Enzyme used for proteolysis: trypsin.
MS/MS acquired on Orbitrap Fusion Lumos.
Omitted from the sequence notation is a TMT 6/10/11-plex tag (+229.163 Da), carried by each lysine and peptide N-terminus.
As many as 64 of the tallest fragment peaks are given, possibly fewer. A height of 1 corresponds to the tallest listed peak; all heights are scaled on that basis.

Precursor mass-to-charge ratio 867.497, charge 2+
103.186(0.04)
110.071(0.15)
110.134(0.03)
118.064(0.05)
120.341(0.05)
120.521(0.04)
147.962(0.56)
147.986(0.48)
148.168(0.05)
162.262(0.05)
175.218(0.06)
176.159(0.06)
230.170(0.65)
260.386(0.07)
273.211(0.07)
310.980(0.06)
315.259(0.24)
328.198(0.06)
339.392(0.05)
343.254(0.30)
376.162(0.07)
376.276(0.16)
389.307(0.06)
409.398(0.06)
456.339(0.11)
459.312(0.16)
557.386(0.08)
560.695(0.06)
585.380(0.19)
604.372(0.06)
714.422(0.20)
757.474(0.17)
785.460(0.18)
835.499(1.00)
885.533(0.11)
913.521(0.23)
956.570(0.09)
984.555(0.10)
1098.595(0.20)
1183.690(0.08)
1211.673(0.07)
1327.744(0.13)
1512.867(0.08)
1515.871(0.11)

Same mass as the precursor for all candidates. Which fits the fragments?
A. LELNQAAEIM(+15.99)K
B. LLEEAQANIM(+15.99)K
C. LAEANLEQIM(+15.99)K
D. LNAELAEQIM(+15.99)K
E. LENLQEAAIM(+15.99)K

B: LLEEAQANIM(+15.99)K. Series b and y, matched ions: 5 for A, 10 for B, 4 for C, 4 for D and 4 for E.

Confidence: 99%
Peaks accounted for: 835.499 parent-CH4SO++, 230.170 intact tag, 343.254 b1+, 315.259 a1+, 913.521 b6+, 714.422 b4+, 1098.595 b8+, 585.380 b3+, 785.460 b5+, 757.474 y5-CH4SO+, 376.276 y1+, 459.312 y2-CH4SO+, 1327.744 y10-CH4SO+, 456.339 b2+, 885.533 y6-CH4SO+, 984.555 b7+, 956.570 y7-CH4SO+, 557.386 a3+, 1183.690 a9+, 1211.673 b9+